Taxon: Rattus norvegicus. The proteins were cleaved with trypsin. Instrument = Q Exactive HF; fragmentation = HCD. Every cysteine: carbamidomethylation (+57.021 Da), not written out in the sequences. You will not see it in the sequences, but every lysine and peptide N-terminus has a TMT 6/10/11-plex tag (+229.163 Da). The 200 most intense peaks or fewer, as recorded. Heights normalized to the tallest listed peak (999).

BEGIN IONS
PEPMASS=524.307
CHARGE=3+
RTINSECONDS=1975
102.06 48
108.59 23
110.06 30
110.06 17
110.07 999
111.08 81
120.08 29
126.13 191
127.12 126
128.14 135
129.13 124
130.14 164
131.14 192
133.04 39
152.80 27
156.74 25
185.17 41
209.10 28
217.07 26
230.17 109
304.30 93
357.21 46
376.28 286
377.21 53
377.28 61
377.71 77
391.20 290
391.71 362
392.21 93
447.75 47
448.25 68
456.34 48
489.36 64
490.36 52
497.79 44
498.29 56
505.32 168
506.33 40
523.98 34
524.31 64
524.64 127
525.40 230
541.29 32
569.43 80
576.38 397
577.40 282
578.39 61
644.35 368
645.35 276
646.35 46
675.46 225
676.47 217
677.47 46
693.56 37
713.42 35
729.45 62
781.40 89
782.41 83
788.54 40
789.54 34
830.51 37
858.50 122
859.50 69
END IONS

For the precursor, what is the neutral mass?
Neutral mass = 3 × (m/z − 1.00728) = 1569.899 Da.

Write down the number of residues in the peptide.
9 amino acid residues.

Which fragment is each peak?
m/z 376.28: y1
m/z 505.32: y2
m/z 713.42: y4
m/z 357.21: y4++
m/z 456.34: b2
m/z 569.43: b3
m/z 729.45: b4
m/z 858.50: b5
m/z 498.29: b6++
m/z 830.51: a5
m/z 524.31: precursor+++
m/z 102.06: immonium E
m/z 110.07: immonium H
m/z 133.04: immonium C(cam)
m/z 230.17: whole tag
m/z 126.13: tag reporter
m/z 127.12: tag reporter
m/z 128.14: tag reporter
m/z 129.13: tag reporter
m/z 130.14: tag reporter
m/z 131.14: tag reporter
m/z 111.08: immonium H iso1
m/z 377.28: y1 iso1
m/z 506.33: y2 iso1
m/z 859.50: b5 iso1

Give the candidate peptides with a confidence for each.
LLLCEHAEK (0.99)
Probably co-isolated: EVGEHLVSIK, charge 3, m/z 523.65; its peaks: y2 489.36, b4 644.35, y4 675.46, b5 781.40, y5 788.54